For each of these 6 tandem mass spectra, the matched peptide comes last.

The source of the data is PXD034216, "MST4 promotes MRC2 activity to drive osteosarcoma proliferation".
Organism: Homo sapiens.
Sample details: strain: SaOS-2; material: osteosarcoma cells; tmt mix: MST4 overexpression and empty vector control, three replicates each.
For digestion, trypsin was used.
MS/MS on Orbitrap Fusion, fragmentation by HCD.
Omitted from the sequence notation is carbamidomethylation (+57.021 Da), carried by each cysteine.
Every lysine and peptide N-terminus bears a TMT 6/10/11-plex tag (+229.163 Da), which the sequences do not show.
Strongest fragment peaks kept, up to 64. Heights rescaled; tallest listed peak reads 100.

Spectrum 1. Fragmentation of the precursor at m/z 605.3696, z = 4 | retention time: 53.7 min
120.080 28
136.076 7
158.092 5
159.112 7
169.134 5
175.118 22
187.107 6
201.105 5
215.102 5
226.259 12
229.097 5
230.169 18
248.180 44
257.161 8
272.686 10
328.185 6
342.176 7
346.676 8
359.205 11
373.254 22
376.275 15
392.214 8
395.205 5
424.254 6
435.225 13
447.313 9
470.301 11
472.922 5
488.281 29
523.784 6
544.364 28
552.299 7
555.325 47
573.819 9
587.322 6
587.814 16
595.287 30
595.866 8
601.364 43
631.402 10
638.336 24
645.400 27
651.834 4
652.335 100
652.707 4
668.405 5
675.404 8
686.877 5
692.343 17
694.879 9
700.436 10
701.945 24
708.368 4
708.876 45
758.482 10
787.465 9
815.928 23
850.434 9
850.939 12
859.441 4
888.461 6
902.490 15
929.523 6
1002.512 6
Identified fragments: intact tag 230.169 | y3++ 272.686 | y1 376.275 | y2 447.313 | b5++ 470.301 | y3 544.364 | b8++ 595.866 | b9++ 645.400 | y4 675.404 | b10++ 701.945 | b11++ 758.482 | b14-NH3++ 929.523
Hits:
1) GPTPKPPGVILPMMPAK (0.99)
Protein: SH3 and PX domain-containing protein 2B (SH3PXD2B, A1X283)

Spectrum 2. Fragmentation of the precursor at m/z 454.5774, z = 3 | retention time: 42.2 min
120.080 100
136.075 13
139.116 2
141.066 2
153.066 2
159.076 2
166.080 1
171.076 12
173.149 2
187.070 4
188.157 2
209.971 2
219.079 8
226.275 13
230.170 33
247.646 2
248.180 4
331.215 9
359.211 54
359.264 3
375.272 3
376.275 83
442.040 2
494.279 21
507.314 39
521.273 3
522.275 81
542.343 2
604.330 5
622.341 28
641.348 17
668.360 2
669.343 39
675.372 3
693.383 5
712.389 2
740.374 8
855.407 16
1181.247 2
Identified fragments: immonium F 120.080 | immonium Y 136.075 | internal AD-CO 159.076 | internal AD 187.070 | intact tag 230.170 | a1 331.215 | b1 359.211 | y1 376.275 | a2 494.279 | y2 507.314 | b2 522.275 | y3-H2O 604.330 | y3 622.341 | a3 641.348 | b3 669.343 | y4-H2O 675.372 | y4 693.383 | a4 712.389 | b4 740.374 | b5 855.407
Hits:
1) EYFADMK (0.99)
Protein: DNA topoisomerase 2-alpha (TOP2A, P11388)

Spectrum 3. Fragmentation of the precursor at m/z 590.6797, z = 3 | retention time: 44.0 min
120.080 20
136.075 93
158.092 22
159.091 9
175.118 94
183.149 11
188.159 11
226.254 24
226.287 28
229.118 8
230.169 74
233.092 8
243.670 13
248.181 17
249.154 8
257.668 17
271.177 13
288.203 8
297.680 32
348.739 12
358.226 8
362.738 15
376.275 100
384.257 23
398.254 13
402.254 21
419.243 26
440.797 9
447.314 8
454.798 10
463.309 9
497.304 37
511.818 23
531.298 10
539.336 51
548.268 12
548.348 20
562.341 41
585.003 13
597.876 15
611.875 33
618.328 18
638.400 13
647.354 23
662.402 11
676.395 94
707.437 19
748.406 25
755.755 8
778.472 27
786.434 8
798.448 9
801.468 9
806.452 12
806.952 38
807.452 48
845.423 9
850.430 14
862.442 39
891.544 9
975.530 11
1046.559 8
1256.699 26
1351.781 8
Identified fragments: y1-NH3 158.092 | y1 175.118 | internal VE 229.118 | intact tag 230.169 | b2-NH3++ 249.154 | b2++ 257.668 | y2-NH3 271.177 | y2 288.203 | b3-NH3++ 297.680 | b1 358.226 | b4++ 362.738 | b5++ 398.254 | y3 419.243 | b6++ 454.798 | b2-NH3 497.304 | b7++ 511.818 | b8++ 562.341 | precursor-NH3+++ 585.003 | b9++ 611.875 | y5 647.354 | b10++ 676.395 | b4-NH3 707.437 | y6 748.406 | b5-NH3 778.472 | b12++ 798.448 | y7-NH3 845.423 | y7 862.442 | b6-NH3 891.544 | y8 975.530 | y9 1046.559 | y11 1256.699 | b10 1351.781
Hits:
1) QRPLALNTVEMLR (0.99)
Protein: DNA topoisomerase 3-beta-1 (TOP3B, O95985)

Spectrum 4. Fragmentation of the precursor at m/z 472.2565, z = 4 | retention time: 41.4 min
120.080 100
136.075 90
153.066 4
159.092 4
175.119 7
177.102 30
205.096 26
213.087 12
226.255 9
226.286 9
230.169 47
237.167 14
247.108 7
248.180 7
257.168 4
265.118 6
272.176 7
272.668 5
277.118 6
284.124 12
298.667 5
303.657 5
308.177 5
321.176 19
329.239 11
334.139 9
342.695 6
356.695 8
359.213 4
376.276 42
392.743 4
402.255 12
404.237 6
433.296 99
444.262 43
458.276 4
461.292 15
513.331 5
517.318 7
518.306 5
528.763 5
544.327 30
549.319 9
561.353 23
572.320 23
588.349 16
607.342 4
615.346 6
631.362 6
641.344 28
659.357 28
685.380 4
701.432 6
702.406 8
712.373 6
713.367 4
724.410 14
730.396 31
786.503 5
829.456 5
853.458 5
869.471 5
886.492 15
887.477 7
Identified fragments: immonium F 120.080 | immonium Y 136.075 | internal GF-CO 177.102 | internal GF 205.096 | intact tag 230.169 | y3-NH3++ 272.668 | internal FE 277.118 | b1 329.239 | internal GFE 334.139 | y1 376.276 | y2 433.296 | b2 444.262 | a3 544.327 | y3 561.353 | b3 572.320 | a4 631.362 | b4-H2O 641.344 | b4 659.357 | b5-H2O 712.373 | b5-NH3 713.367 | y4 724.410 | b5 730.396 | b6 829.456 | y5 853.458 | b7-NH3 869.471 | b7 886.492
Hits:
1) VDQSAVGFEYQGK (0.99)
Protein: Src substrate cortactin (CTTN, Q14247)

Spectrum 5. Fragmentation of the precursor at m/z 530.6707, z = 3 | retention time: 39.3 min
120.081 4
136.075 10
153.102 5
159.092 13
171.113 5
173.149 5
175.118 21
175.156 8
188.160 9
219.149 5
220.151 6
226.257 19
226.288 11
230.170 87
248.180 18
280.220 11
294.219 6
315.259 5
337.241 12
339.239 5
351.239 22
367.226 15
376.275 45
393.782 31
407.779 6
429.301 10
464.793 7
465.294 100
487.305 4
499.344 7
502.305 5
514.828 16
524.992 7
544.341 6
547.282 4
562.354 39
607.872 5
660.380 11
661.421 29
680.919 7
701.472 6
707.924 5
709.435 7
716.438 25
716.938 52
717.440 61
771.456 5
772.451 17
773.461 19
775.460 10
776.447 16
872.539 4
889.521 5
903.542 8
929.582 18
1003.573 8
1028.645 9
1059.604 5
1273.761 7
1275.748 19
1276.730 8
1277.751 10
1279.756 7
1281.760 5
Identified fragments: immonium W 159.092 | intact tag 230.170 | b1++ 294.219 | b2++ 351.239 | y1 376.275 | b3++ 407.779 | b4++ 465.294 | b5++ 514.828 | precursor-NH3+++ 524.992 | y2-H2O 544.341 | y2 562.354 | b6++ 607.872 | y3 661.421 | b2 701.472 | y4 776.447 | y5 889.521 | b4 929.582 | y6 1003.573 | b5 1028.645
Hits:
1) KNIDVWK (0.99)
Protein: RNA cytosine C(5)-methyltransferase NSUN2 (NSUN2, Q08J23)

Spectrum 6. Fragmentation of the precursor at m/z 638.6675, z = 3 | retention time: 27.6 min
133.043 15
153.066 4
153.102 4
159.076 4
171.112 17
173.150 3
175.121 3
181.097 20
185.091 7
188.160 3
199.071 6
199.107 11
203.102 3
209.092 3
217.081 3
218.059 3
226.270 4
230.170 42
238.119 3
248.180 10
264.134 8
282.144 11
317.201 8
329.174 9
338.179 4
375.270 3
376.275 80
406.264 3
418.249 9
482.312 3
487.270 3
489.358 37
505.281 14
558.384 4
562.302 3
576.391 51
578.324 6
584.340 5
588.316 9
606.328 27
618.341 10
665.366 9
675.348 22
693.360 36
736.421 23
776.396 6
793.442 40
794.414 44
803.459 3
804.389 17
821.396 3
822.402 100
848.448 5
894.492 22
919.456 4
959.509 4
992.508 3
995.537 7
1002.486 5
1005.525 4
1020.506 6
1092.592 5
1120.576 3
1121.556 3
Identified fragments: immonium C(cam) 133.043 | internal TG 159.076 | internal PT-CO 171.112 | internal PT-H2O 181.097 | internal TT-H2O 185.091 | internal SE-H2O 199.071 | internal PT 199.107 | internal TT 203.102 | internal SE 217.081 | internal GC 218.059 | intact tag 230.170 | b1 317.201 | y1 376.275 | b2 418.249 | b3-H2O 487.270 | y2 489.358 | b3 505.281 | y3-H2O 558.384 | y3 576.391 | b4-H2O 588.316 | b4 606.328 | a5 665.366 | b5-H2O 675.348 | b5 693.360 | y4 736.421 | y5 793.442 | b6-H2O 804.389 | b6 822.402 | y6 894.492 | b7 919.456 | a8 992.508 | y7 995.537 | b8-H2O 1002.486 | b8 1020.506 | y8 1092.592 | b9 1121.556
Hits:
1) STSTSEPTTGCSLK (0.99)
Protein: Zinc finger protein 280C (ZNF280C, Q8ND82)